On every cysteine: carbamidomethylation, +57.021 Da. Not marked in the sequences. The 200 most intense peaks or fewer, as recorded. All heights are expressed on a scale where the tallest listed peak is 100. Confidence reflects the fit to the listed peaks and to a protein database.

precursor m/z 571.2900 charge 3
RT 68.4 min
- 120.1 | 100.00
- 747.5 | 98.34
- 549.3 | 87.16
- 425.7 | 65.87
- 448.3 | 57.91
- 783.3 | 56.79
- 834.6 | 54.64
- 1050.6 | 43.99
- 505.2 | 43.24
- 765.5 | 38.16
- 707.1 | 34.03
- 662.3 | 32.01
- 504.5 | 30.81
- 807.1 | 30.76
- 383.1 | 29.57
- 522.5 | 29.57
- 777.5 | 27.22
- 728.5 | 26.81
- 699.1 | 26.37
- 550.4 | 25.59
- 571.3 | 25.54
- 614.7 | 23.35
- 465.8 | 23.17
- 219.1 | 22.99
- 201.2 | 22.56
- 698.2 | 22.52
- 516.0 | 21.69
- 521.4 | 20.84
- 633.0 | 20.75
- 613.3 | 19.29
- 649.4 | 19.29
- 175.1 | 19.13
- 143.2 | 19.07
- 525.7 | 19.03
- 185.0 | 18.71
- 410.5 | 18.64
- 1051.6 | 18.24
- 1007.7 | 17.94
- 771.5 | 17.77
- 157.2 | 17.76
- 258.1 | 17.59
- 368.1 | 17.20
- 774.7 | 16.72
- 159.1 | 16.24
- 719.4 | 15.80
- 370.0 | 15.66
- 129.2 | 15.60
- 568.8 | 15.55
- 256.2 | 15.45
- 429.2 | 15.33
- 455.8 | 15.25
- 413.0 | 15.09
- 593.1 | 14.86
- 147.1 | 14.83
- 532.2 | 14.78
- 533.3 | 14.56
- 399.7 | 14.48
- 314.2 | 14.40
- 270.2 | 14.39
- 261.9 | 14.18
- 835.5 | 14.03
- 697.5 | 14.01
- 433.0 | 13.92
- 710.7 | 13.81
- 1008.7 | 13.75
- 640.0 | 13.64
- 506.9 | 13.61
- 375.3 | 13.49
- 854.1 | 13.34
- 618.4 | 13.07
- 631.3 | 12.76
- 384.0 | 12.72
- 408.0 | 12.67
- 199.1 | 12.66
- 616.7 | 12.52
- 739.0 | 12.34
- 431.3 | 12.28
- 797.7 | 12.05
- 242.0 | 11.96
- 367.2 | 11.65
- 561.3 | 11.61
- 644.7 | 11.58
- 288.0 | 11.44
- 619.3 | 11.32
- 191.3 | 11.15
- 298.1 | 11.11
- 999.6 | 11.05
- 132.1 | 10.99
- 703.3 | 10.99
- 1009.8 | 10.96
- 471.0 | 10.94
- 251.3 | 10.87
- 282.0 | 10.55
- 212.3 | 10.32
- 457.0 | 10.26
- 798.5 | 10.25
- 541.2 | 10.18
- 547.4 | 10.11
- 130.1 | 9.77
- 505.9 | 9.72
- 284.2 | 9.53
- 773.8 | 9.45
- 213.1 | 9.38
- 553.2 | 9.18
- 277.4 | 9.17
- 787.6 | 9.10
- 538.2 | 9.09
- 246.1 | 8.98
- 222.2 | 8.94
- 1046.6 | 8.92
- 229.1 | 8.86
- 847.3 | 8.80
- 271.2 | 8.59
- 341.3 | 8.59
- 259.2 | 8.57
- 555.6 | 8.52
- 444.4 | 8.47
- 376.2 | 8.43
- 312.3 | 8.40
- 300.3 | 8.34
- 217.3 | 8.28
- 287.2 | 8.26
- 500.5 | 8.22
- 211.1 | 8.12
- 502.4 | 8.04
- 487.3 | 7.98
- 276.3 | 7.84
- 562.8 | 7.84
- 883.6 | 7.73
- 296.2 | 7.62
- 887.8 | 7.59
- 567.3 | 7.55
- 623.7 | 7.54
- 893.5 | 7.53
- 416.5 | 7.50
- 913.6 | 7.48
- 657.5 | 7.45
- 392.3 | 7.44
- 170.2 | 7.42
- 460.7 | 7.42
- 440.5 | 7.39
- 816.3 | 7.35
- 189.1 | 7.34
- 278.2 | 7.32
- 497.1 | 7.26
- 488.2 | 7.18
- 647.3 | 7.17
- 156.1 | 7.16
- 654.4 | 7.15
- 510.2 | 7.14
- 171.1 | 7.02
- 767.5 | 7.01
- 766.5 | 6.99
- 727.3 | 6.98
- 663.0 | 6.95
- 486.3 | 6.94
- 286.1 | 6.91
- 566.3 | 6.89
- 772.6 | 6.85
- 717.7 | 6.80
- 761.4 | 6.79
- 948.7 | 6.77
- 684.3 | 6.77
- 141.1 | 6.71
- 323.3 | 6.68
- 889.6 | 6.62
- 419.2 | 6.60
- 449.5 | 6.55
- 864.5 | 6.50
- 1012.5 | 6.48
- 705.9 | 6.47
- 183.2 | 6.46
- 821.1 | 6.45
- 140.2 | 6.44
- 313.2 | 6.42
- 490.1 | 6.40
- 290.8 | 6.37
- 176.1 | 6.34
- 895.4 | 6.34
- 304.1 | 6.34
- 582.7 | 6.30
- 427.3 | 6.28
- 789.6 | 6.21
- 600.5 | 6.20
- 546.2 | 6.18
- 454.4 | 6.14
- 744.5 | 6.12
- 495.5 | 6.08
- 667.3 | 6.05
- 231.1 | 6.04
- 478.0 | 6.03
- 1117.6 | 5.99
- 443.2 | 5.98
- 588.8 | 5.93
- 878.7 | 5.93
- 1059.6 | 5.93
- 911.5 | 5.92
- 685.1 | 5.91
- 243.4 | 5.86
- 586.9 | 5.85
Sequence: FAFRENLGDITWSR, probability 99%
PTMs: none | Intensity explained: 28%
Interpreted peaks:
imm(F)	120.1
y(12)++	747.5
y(4)	549.3
y(3)	448.3
y(13)++	783.3
y(7)	834.6
b(9)	1050.6
b(4)-NH3	505.2
b(6)	765.5
y(5)	662.3
y(6)	777.5
y(4) 13C	550.4
b(2)	219.1
b(11)++	633.0
y(1)	175.1
b(9) 13C	1051.6
imm(W)	159.1
y(7) 13C	835.5
b(6) 13C	766.5
y(3) 13C	449.5
b(7)	878.7

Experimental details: The sample originates from Methylorubrum extorquens PA1. Experimental condition: strain: PA1; material: bacterial cells. Digestion was done with trypsin. Mass spectrometer: Orbitrap Fusion. Fragmentation method: HCD. Fragment tolerance: 0.5 m/z.